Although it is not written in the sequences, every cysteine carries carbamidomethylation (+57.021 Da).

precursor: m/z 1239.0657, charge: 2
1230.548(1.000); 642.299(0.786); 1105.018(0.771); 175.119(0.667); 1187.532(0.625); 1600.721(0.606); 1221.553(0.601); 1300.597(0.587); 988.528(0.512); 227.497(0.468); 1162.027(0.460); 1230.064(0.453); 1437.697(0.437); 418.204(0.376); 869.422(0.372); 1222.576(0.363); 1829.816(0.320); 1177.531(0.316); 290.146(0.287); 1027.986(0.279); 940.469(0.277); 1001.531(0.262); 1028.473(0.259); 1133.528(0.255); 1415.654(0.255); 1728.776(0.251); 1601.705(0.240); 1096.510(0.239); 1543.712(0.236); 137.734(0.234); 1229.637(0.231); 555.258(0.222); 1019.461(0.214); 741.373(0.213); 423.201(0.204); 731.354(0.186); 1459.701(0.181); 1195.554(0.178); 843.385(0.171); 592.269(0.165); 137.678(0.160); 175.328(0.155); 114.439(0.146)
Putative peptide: GPGGPGPQTQGQDISCAQVSHQDR
ID confidence: very strong
Could also be: none in contention
Precursor mass error: +0.8 ppm | Cleavages seen: 19 of 23 | Organism: Bos taurus | Order taken from the database: G1-P2, P5-G6, P7-Q8, S15-C16
What each peak is:
1230.548(1.000) parent-NH3^2; 642.299(0.786) y5; 1105.018(0.771) y20^2; 175.119(0.667) y1; 1187.532(0.625) y10; 1600.721(0.606) y14; 1221.553(0.601) unassigned; 1300.597(0.587) y11; 988.528(0.512) unassigned; 227.497(0.468) unassigned; 1162.027(0.460) y22^2; 1230.064(0.453) parent-H2O^2; 1437.697(0.437) unassigned; 418.204(0.376) y3; 869.422(0.372) y7; 1222.576(0.363) unassigned; 1829.816(0.320) y16; 1177.531(0.316) b13; 290.146(0.287) y2; 1027.986(0.279) y18^2; 940.469(0.277) y8; 1001.531(0.262) unassigned; 1028.473(0.259) unassigned; 1133.528(0.255) y21^2; 1415.654(0.255) y12; 1728.776(0.251) y15; 1601.705(0.240) unassigned; 1096.510(0.239) y20-NH3^2; 1543.712(0.236) y13; 137.734(0.234) unassigned; 1229.637(0.231) unassigned; 555.258(0.222) y4; 1019.461(0.214) y18-NH3^2; 741.373(0.213) y6; 423.201(0.204) b6; 731.354(0.186) b9-H2O; 1459.701(0.181) unassigned; 1195.554(0.178) unassigned; 843.385(0.171) unassigned; 592.269(0.165) unassigned; 137.678(0.160) unassigned; 175.328(0.155) unassigned; 114.439(0.146) unassigned

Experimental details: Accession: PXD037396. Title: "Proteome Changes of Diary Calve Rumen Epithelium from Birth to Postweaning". Material from Bos taurus was analysed. Recorded for this sample: strain: Holstein; material: rumen epithelium. Proteins were proteolysed with trypsin. Note that the data were acquired on Q Exactive HF with HCD fragmentation.